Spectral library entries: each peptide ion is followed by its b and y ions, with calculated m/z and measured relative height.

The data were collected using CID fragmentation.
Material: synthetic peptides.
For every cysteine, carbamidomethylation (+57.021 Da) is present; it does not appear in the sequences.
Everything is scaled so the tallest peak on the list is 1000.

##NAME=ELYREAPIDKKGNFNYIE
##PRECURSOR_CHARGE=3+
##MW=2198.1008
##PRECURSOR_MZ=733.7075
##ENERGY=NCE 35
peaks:
243.134  8 = b2
261.145  59 = y2
281.653  1 = b4 2+
346.174  8 = b5 2+
381.693  22 = b6 2+
406.197  3 = b3
424.208  18 = y3
486.761  19 = b8 2+
538.251  12 = y4
544.275  47 = b9 2+
556.790  158 = y9 2+
562.298  23 = b4
608.322  10 = b10 2+
614.304  29 = y10 2+
672.370  68 = b11 2+
685.319  345 = y5
691.341  162 = b5
700.880  25 = b12 2+
719.372  10 = y12 2+
754.891  66 = y13 2+
757.902  89 = b13 2+
762.378  273 = b6
799.362  13 = y6
819.412  11 = y14 2+
831.436  169 = b14 2+
856.384  19 = y7
859.431  34 = b7
888.457  325 = b15 2+
897.463  47 = y15 2+
969.989  1000 = b16 2+
972.515  118 = b8
978.994  74 = y16 2+
984.479  33 = y8
1026.531  416 = b17 2+
1035.536  15 = y17 2+
1087.542  266 = b9
1112.573  10 = y9
1215.637  16 = b10
1227.600  14 = y10
1340.684  2 = y11
1343.732  2 = b11
1437.737  1 = y12

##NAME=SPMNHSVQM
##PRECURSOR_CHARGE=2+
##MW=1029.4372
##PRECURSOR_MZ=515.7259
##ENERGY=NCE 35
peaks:
150.058  29 = y1
185.092  16 = b2
278.117  190 = y2
284.121  7 = b5 2+
301.142  2 = y5 2+
316.133  8 = b3
358.163  9 = y6 2+
377.171  109 = b7 2+
377.185  109 = y3
423.683  318 = y7 2+
430.175  15 = b4
441.200  1000 = b8 2+
464.217  37 = y4
472.210  99 = y8 2+
567.234  68 = b5
601.276  16 = y5
654.266  42 = b6
715.319  40 = y6
753.335  538 = b7
846.360  48 = y7
881.393  311 = b8
943.412  2 = y8

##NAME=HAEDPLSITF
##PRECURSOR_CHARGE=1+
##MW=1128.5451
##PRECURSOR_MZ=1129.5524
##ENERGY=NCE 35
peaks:
380.218  1 = y3
453.173  65 = b4
467.250  1 = y4
550.226  1 = b5
580.334  5 = y5
663.310  3 = b6
677.387  5 = y6
750.342  344 = b7
792.414  27 = y7
863.426  1000 = b8
921.456  49 = y8
964.473  323 = b9
992.494  2 = y9

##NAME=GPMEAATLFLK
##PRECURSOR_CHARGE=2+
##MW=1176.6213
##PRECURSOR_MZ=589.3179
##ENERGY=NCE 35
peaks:
260.197  94 = y2
286.122  100 = b3
311.202  3 = y5 2+
382.239  1 = y7 2+
407.265  323 = y3
415.165  279 = b4
486.202  233 = b5
512.281  199 = y9 2+
520.349  214 = y4
557.239  208 = b6
560.807  146 = y10 2+
621.397  399 = y5
658.286  78 = b7
692.434  842 = y6
763.471  1000 = y7
771.371  146 = b8
892.514  704 = y8
918.439  94 = b9
1023.554  291 = y9
1031.523  144 = b10

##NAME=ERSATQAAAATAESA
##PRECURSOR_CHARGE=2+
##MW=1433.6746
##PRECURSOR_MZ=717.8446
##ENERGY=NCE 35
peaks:
286.151  28 = b2
306.130  29 = y3
373.183  88 = b3
377.167  51 = y4
408.204  112 = b8 2+
444.220  220 = b4
478.214  158 = y5
479.241  80 = b10 2+
545.268  49 = b5
549.251  178 = y6
565.283  82 = b12 2+
620.289  385 = y7
653.323  183 = y14 2+
673.321  1000 = b14 2+
673.326  1000 = b6
691.326  178 = y8
744.363  132 = b7
762.363  54 = y9
815.401  273 = b8
886.438  336 = b9
890.421  31 = y10
957.475  386 = b10
991.469  35 = y11
1058.522  228 = b11
1062.506  11 = y12
1129.560  142 = b12
1149.538  31 = y13
1258.602  48 = b13
1305.639  3 = y14

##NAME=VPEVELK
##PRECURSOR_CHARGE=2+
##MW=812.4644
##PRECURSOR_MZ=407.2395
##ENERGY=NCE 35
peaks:
147.113  12 = y1
197.128  35 = b2
260.197  149 = y2
309.179  1 = y5 2+
326.171  18 = b3
357.705  1000 = y6 2+
389.239  9 = y3
425.239  4 = b4
488.308  23 = y4
554.282  124 = b5
617.350  142 = y5
667.366  10 = b6
714.403  214 = y6